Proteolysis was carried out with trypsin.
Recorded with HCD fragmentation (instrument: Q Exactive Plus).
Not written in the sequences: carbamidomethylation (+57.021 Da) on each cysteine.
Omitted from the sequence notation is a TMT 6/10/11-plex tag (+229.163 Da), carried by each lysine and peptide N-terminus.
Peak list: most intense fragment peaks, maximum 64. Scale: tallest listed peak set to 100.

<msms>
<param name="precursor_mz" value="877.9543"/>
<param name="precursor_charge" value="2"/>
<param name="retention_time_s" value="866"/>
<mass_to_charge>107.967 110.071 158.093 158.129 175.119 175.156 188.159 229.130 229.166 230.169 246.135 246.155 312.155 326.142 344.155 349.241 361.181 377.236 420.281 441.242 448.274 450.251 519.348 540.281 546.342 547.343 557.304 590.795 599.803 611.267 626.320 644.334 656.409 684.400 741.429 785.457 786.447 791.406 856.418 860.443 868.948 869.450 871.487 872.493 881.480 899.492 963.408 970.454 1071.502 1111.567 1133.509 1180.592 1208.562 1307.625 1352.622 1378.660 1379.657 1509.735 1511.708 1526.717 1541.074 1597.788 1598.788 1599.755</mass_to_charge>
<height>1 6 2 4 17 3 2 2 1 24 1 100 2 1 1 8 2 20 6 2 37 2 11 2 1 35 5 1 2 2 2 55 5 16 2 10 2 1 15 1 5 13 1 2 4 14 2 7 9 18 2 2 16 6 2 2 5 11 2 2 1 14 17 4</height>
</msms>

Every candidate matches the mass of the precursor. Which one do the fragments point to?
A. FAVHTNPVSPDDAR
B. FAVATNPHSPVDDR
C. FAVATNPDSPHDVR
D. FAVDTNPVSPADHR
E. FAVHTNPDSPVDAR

It is E, FAVHTNPDSPVDAR.

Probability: 99%
Ions assigned: y2 (246.155), y6 (644.334), b2 (448.274), b3 (547.343), intact tag (230.169), b1 (377.236), b8 (1111.567), y1 (175.119), b4 (684.400), y11 (1208.562), y8 (856.418), b6 (899.492), b12 (1509.735), a3 (519.348), y10 (1071.502), a1 (349.241), y9 (970.454), y12 (1307.625), a2 (420.281), imm H (110.071), prec-H2O++ (868.948), y5 (557.304), a4 (656.409), b6-H2O (881.480), y2-NH3 (229.130), y1-NH3 (158.093), internal PVD (312.155), b9++ (599.803), y3 (361.181), y13 (1378.660), internal PDSPVD (611.267), y5-NH3 (540.281), y6-H2O (626.320), b9-H2O (1180.592), y3-NH3 (344.155), b9-H2O++ (590.795)